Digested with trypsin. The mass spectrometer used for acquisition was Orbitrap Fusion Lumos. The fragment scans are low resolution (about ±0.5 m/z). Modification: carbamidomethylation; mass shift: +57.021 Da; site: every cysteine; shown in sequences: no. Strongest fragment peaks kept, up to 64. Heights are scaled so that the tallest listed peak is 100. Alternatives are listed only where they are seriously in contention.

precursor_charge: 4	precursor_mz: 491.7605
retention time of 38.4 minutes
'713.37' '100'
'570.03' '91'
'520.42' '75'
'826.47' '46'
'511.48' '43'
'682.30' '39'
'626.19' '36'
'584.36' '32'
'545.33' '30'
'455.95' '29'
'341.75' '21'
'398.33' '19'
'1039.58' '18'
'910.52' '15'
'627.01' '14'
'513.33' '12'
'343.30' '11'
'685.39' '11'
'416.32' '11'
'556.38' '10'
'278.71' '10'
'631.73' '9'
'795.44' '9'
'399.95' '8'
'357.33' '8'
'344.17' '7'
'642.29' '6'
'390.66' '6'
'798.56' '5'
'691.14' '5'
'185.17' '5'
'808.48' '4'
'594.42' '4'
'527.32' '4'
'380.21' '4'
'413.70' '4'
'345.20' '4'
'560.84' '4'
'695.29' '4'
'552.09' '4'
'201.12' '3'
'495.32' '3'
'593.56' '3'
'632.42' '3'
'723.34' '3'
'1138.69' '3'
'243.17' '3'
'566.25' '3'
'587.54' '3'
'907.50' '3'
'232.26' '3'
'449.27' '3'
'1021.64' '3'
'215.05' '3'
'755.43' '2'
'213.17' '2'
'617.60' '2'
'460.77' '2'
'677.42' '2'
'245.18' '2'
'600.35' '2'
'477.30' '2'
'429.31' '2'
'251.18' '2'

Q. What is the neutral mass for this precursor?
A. 1963.013 Da. Working: subtract the proton mass 1.00728 from the m/z, then multiply by 4.

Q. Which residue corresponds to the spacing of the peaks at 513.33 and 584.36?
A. The match is alanine (A): gap 71.03, residue mass 71.04.

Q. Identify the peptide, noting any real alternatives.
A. ADRLGAELVEDLHEALGR (0.99)

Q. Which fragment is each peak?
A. 232.26 = y2 | 341.75 = y6++ | 343.30 = b3 | 357.33 = b7++ | 398.33 = y4-H2O or y7++ | 416.32 = y4 | 455.95 = y8++ | 495.32 = b5-H2O | 513.33 = b5 | 520.42 = y9++ | 527.32 = y5-H2O | 545.33 = y5 | 556.38 = a6 | 560.84 = y10-H2O++ | 566.25 = b6-H2O | 570.03 = y10++ | 584.36 = b6 | 626.19 = y11++ | 631.73 = y17+++ | 682.30 = y6 | 685.39 = a7 | 691.14 = y12++ | 695.29 = b7-H2O | 713.37 = b7 | 795.44 = y7 | 808.48 = b8-H2O | 826.47 = b8 | 907.50 = b9-H2O | 910.52 = y8 | 1039.58 = y9 | 1138.69 = y10

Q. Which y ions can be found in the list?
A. y2, y4, y5, y6, y7, y8, y9, y10, y11, y12 and y17.

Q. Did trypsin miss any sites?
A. Missed cleavages: 1; C-terminal to R3.